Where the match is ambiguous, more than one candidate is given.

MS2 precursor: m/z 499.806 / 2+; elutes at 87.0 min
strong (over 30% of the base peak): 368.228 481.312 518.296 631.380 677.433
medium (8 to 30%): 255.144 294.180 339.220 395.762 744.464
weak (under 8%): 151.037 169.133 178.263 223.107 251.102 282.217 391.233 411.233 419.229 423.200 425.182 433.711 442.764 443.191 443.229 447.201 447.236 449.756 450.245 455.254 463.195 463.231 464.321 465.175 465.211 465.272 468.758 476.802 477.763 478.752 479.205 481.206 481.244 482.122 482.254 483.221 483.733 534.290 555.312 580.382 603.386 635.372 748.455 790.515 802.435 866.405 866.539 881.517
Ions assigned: y(2) (255.144), a(3) (294.180), y(6)++ (339.220), y(3) (368.228), a(4) (391.233), y(7)++ (395.762), b(4) (419.229), y(4) (481.312), b(5) (518.296), y(5) (580.382), a(6) (603.386), b(6) (631.380), y(6) (677.433), b(7) (744.464), y(7) (790.515), b(8) (881.517)
Putative IDs:
1) (pyro)-QPLPVILHV (very strong)
Mods: cyclisation to pyroglutamate on the N-terminus
Intensity explained: 75%
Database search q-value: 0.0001
Source protein: Activating transcription factor 7-interacting protein 1 (ATF7IP, Q6VMQ6)
Species: Homo sapiens
Precursor neutral mass: 997.597 Da
Residues the ladder does not order: Q1-P2

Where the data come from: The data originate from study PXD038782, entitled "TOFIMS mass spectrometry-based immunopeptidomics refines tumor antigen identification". The sample comes from Homo sapiens. The spectra come from peptides that were not subjected to protease digestion. MS/MS fragmentation: CID.